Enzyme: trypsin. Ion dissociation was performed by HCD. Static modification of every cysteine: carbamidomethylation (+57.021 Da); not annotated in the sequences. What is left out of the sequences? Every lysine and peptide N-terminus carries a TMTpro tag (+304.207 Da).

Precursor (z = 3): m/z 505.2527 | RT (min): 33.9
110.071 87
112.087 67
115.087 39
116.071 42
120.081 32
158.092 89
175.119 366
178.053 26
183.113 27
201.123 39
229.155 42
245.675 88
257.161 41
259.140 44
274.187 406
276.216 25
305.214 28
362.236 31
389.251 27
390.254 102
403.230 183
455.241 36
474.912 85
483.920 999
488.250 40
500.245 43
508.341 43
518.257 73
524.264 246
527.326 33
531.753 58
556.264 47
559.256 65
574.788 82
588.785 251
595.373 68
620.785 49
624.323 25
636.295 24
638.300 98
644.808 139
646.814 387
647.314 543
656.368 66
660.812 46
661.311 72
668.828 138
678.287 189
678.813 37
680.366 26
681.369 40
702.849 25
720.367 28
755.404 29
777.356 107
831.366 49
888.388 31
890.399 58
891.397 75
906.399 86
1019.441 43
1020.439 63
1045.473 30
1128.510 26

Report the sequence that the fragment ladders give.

For precursor m/z 505.2527 and charge 3+: neutral mass 1512.736 Da.

y series, C-terminal residue first, counted from water plus a proton (19.018):
y1 175.119: +156.101 = R
y2 274.187: +99.068 = V
y3 403.230: +129.043 = E
y4 518.257: +115.027 = D
y5 678.287: +160.030 = C(+57.02)
y6 777.356: +99.069 = V
y7 906.399: +129.043 = E
Spacing between the final y ion and MH+: 607.34 = maybe M(+15.99) + R, after taking off the terminal +304.21; order not shown

What the steps support is {607.34}EVCDEVR; they leave the rest open.

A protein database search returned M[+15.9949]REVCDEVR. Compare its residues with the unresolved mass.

Gap 607.34 -> [+304.2071]-M[+15.9949]R (607.344)
Its calculated mass is 1512.735 Da, and the precursor gives 1512.736.

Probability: 99%
Annotation: 175.119 y1+ | 274.187 y2+ | 403.230 y3+ | 518.257 y4+ | 678.287 y5+ | 777.356 y6+ | 906.399 y7+ | 531.753 y8++ | 556.264 b6++ | 620.785 b7++ | 158.092 y1-NH3+ | 257.161 y2-NH3+ | 500.245 y4-H2O+ | 888.388 y7-H2O+ | 1045.473 y8-NH3+ | 720.367 b3-NH3+ | 661.311 b8-H2O++ | 483.920 precursor-CH4SO+++ | 112.087 Imm-R-NH3 | 305.214 intact tag